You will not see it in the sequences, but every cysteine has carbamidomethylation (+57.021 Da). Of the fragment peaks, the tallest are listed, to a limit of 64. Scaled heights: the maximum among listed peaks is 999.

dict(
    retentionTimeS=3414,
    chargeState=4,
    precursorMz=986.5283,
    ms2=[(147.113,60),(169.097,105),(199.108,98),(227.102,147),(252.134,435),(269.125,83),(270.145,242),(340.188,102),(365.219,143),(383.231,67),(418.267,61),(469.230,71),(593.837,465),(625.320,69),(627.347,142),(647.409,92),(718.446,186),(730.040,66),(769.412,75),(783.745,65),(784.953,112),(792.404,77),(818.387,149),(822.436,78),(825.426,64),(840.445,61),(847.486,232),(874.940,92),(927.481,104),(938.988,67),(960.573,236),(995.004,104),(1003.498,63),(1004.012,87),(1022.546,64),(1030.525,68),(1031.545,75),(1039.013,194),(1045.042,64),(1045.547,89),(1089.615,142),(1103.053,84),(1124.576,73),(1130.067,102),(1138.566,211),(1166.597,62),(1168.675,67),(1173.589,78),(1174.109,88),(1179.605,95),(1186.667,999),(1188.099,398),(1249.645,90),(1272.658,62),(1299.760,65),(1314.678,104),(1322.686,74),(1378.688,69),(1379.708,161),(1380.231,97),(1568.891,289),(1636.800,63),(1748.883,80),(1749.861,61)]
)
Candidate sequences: {"GTQGAEEVLRAHEEQLKEAQAVPATLPELEATKASLK": "secure"}
Modifications: none
Monoisotopic mass: 3942.0698 Da
Precursor mass error: +3.6 ppm
Intensity explained: 76%
Cleavages seen: 19 of 36
Neutral mass: 3942.084 Da
Order not shown by the fragments: G1-H12, E14-Q15, P23-T25, T32-K33, A34-L36
Peaks accounted for: y1 147.113, PA internal 169.097, PE-CO internal 199.108, PE internal 227.102, PAT-H2O internal 252.134, b3-H2O 269.125, PAT internal 270.145, LPE internal 340.188, PATL internal 383.231, y4 418.267, PELE internal 469.230, y11 2+ 593.837, b12 2+ 625.320, y6 647.409, y7 718.446, y15 2+ 784.953, b22 3+ 792.404, b15 2+ 818.387, y8 847.486, b16 2+ 874.940, b17 2+ 938.988, y9 960.573, b18-NH3 2+ 995.004, b18 2+ 1003.498, b19-NH3 2+ 1030.525, b19 2+ 1039.013, y10 1089.615, b20 2+ 1103.053, b21-NH3 2+ 1130.067, b21 2+ 1138.566, y11-H2O 1168.675, b22-NH3 2+ 1179.605, y11 1186.667, b22 2+ 1188.099, b12 1249.645, y12 1299.760, b25 2+ 1322.686, b13 1378.688, y15 1568.891, b16 1748.883

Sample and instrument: Sample species: Homo sapiens. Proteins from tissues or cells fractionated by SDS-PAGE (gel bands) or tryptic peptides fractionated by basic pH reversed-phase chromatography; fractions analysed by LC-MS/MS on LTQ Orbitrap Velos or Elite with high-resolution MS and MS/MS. The sample: clinical group: histologically normal; time: fetal; material: ovary; extract: basic reversed-phase peptide fractionation; method: basic reversed-phase fractionation, LTQ Orbitrap Elite; fraction: 12. Enzyme: trypsin. Peptides were fragmented with HCD.